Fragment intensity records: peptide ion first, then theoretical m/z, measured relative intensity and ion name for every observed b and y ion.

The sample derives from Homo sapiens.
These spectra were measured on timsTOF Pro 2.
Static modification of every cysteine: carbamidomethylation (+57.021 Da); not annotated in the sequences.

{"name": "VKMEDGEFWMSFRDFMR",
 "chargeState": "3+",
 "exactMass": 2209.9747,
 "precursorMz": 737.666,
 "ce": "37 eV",
 "data": [[228.171, 84, "b2"], [359.211, 41, "b3"], [453.228, 50, "y3"], [488.254, 52, "b4"], [568.255, 57, "y4"], [603.281, 50, "b5"], [638.292, 50, "y9++"], [711.826, 49, "y10++"], [744.320, 39, "b12++"], [776.347, 63, "y11++"], [804.858, 63, "y12++"], [862.371, 74, "y13++"], [871.424, 64, "y6"], [879.884, 67, "b14++"], [926.893, 53, "y14++"], [992.413, 100, "y15++"], [1056.460, 63, "y16++"]]}

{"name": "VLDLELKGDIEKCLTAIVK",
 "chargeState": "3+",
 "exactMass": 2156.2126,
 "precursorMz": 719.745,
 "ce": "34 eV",
 "data": [[328.187, 100, "b3"], [402.736, 72, "y7++"], [441.271, 45, "b4"], [466.784, 78, "y8++"], [531.305, 50, "y9++"], [531.350, 26, "y5"], [570.313, 41, "b5"], [587.847, 36, "y10++"], [644.434, 36, "y6"], [673.871, 47, "y12++"], [677.385, 42, "b12++"], [737.919, 73, "y13++"], [757.400, 48, "b13++"], [794.461, 44, "y14++"], [804.465, 22, "y7"], [858.982, 47, "y15++"], [864.466, 59, "b15++"], [868.514, 27, "b8"], [915.524, 57, "y16++"], [932.560, 32, "y8"], [973.037, 81, "y17++"], [983.541, 23, "b9"], [1006.061, 38, "b18++"], [1029.579, 34, "y18++"], [1061.602, 41, "y9"], [1096.625, 29, "b10"], [1225.667, 28, "b11"], [1346.735, 10, "y12"], [1353.762, 26, "b12"]]}

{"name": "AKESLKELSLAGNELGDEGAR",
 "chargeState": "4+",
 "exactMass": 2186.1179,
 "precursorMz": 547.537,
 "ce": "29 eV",
 "data": [[303.178, 42, "y3"], [329.182, 25, "b3"], [359.180, 34, "y7++"], [432.220, 48, "y4"], [529.298, 41, "b5"], [547.247, 17, "y5"], [550.322, 21, "b10++"], [585.840, 25, "b11++"], [604.269, 100, "y6"], [614.351, 17, "b12++"], [657.393, 22, "b6"], [671.372, 43, "b13++"], [717.353, 33, "y7"], [735.894, 21, "b14++"], [786.436, 18, "b7"], [846.395, 11, "y8"], [899.520, 20, "b8"], [986.552, 17, "b9"], [1017.460, 7, "y10"], [1088.497, 19, "y11"], [1099.636, 15, "b10"], [1170.673, 12, "b11"], [1227.694, 13, "b12"]]}

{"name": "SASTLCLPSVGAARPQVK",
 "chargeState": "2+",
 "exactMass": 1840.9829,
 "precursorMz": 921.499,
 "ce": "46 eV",
 "data": [[460.240, 57, "b5"], [471.293, 73, "y4"], [620.271, 100, "b6"], [627.394, 12, "y5"], [698.431, 76, "y6"], [733.355, 82, "b7"], [769.468, 26, "y7"], [826.489, 43, "y8"], [830.408, 23, "b8"], [925.558, 10, "y9"], [1012.590, 57, "y10"], [1109.643, 79, "y11"], [1144.567, 73, "b12"], [1215.604, 62, "b13"], [1222.727, 30, "y12"], [1382.757, 25, "y13"], [1596.889, 68, "y15"]]}

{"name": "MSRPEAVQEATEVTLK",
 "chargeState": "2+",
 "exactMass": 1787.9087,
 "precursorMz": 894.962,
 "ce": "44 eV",
 "data": [[361.245, 100, "y3"], [375.181, 56, "b3"], [460.313, 47, "y4"], [589.356, 16, "y5"], [1028.483, 41, "b9"], [1099.520, 33, "b10"], [1117.610, 19, "y10"], [1329.610, 54, "b12"]]}